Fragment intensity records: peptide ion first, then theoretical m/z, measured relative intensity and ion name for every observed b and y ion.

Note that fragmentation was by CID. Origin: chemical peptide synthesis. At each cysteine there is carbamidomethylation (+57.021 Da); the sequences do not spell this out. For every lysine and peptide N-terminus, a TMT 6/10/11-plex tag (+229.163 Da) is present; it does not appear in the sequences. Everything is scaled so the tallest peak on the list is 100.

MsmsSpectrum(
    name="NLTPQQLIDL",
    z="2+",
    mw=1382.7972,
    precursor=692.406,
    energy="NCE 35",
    mzs=[344.213, 360.213, 457.297, 473.297, 558.345, 601.356, 655.398, 783.456, 826.467, 911.515, 927.515, 1024.599, 1040.599, 1137.683],
    intensities=[11.1, 7.4, 33.3, 7.4, 100.0, 11.1, 11.1, 11.1, 59.3, 22.2, 3.7, 29.6, 11.1, 7.4],
    assignment=["b1", "y3", "b2", "y4", "b3", "y5", "b4", "b5", "y7", "b6", "y8", "b7", "y9", "b8"]
)

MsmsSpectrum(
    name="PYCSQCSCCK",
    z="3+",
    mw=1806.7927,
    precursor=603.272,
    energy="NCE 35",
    mzs=[268.657, 327.223, 348.672, 376.276, 392.188, 472.203, 490.286, 536.306, 579.749, 650.317, 659.764, 696.337, 737.349, 741.296, 783.369, 865.408, 943.400, 1025.438, 1071.458, 1112.470, 1158.490],
    intensities=[4.2, 6.2, 6.2, 58.3, 8.3, 31.2, 56.2, 100.0, 29.2, 25.0, 10.4, 58.3, 12.5, 4.2, 91.7, 54.2, 60.4, 4.2, 10.4, 4.2, 2.1],
    assignment=["y2²⁺", "b1", "y3²⁺", "y1", "y4²⁺", "y5²⁺", "b2", "y2", "y7²⁺", "b3", "y8²⁺", "y3", "b4", "y9²⁺", "y4", "b5", "y5", "b6", "y6", "b7", "y7"]
)

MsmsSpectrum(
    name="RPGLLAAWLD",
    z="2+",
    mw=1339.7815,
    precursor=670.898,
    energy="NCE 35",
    mzs=[247.129, 383.760, 386.271, 419.279, 433.208, 454.798, 483.324, 540.346, 547.837, 575.282, 604.379, 653.430, 688.366, 766.514, 801.451, 837.551, 908.588, 955.525, 1094.667],
    intensities=[4.0, 8.0, 9.0, 13.0, 2.0, 21.0, 5.0, 12.0, 91.0, 6.0, 100.0, 34.0, 2.0, 4.0, 2.0, 4.0, 23.0, 7.0, 12.0],
    assignment=["y2", "b5²⁺", "b1", "b6²⁺", "y3", "b7²⁺", "b2", "b3", "b8²⁺", "y5", "b9²⁺", "b4", "y6", "b5", "y7", "b6", "b7", "y9", "b8"]
)

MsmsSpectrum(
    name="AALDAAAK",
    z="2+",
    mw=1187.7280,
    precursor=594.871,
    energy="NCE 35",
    mzs=[301.207, 372.244, 376.276, 409.253, 444.771, 447.313, 485.328, 518.350, 589.387, 600.355, 671.393, 704.414, 742.430, 813.467, 817.498, 888.535],
    intensities=[21.0, 33.0, 39.0, 1.0, 1.0, 31.0, 28.0, 20.0, 100.0, 50.0, 17.0, 32.0, 19.0, 24.0, 20.0, 25.0],
    assignment=["b1", "b2", "y1", "y6²⁺", "y7²⁺", "y2", "b3", "y3", "y4", "b4", "b5", "y5", "b6", "b7", "y6", "y7"]
)

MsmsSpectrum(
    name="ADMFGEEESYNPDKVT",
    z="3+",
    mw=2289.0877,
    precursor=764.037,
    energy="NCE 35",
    mzs=[394.739, 416.234, 451.761, 533.293, 547.275, 576.392, 641.330, 691.419, 694.343, 705.851, 751.365, 770.372, 788.472, 880.407, 902.514, 937.938, 1009.450, 1036.488, 1065.578, 1086.022, 1138.492, 1152.610, 1225.524, 1281.652, 1388.588, 1502.631],
    intensities=[22.5, 5.0, 12.5, 7.5, 15.0, 12.5, 20.0, 47.5, 30.0, 15.0, 15.0, 2.5, 100.0, 30.0, 45.0, 2.5, 20.0, 20.0, 5.0, 27.5, 22.5, 5.0, 12.5, 2.5, 10.0, 10.0],
    assignment=["y5²⁺", "b2", "y6²⁺", "y7²⁺", "b3", "y3", "y9²⁺", "y4", "b4", "y10²⁺", "b5", "y11²⁺", "y5", "b6", "y6", "y14²⁺", "b7", "b14²⁺", "y7", "b15²⁺", "b8", "y8", "b9", "y9", "b10", "b11"]
)